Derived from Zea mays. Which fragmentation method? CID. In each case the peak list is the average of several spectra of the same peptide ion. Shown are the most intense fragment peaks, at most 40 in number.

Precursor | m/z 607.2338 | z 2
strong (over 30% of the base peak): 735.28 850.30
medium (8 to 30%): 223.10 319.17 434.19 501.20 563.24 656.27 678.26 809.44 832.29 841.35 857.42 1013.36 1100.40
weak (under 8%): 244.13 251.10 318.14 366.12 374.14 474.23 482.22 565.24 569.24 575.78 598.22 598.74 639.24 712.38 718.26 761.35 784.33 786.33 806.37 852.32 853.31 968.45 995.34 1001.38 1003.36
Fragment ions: 319.17 = y3, 434.19 = y4, 563.24 = y5, 678.26 = y6, 735.28 = y7, 850.30 = y8, 1013.36 = y9, 1100.40 = y10, 718.26 = y7-NH3, 832.29 = y8-H2O, 995.34 = y9-H2O, 598.22 = parent-H2O++, 223.10 = SY-CO internal, 251.10 = SY internal, 366.12 = SYD internal
Candidates:
1) (ac)-ASYDGDEDSGR, very high, 99%
Modifications: acetylation on the N-terminus | Theoretical neutral mass: 1212.4531 Da | Share of listed intensity explained: 62% | Bond coverage: 8 of 10